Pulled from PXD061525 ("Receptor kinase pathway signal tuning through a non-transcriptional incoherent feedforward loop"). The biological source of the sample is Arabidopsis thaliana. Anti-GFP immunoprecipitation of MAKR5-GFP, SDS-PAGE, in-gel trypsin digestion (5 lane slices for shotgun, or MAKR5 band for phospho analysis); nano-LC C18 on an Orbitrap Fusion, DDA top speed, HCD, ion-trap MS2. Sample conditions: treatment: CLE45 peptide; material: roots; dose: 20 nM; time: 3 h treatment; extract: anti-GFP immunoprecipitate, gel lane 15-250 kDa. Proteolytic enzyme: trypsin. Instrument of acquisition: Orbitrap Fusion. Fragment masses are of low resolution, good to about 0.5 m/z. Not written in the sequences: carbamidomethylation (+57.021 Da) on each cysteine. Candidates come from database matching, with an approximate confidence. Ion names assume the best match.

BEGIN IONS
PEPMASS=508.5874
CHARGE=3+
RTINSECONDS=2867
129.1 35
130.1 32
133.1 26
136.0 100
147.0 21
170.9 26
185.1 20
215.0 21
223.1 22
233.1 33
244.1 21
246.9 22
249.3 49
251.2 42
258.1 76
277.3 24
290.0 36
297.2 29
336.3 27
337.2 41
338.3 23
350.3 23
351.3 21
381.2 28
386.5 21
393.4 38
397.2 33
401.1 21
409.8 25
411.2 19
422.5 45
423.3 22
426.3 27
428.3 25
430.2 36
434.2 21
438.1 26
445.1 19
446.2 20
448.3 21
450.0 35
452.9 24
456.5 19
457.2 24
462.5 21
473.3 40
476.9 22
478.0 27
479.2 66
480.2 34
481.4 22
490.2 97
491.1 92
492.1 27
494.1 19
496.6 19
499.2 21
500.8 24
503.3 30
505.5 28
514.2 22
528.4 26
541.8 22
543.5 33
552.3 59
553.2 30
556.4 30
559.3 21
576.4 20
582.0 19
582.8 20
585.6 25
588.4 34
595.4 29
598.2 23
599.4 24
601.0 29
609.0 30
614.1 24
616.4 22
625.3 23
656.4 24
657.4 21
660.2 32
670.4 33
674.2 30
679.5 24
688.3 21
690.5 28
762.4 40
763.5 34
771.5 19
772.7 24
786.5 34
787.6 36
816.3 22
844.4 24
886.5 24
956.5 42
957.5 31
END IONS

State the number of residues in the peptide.
A total of 13 residues.

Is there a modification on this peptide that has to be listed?
The answer is no.

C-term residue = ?
Lysine, symbol K.

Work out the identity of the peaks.
147.0: y1 +K; 397.2: y3 +HI; 528.4: y4 +M; 956.5: y8; 479.2: y8^2; 552.3: y9^2 +F; 609.0: y10^2 +L; 690.5: y11^2 +Y; 625.3: b6; 422.5: b11^3; 129.1: y1-H2O; 762.4: y6 or b7; 136.0: immonium Y; 957.5: y8+i

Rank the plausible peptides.
GSYLFGHFSMHIK
How sure: very high
Also possible: none

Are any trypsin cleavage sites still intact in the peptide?
None were missed.

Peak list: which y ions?
y1, y3, y4, y8, y9, y10 and y11.

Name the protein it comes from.
Xyloglucan endotransglucosylase/hydrolase protein 4 (XTH4, Q39099), residues 73 to 85; the same sequence is also encoded elsewhere (other genes: 1).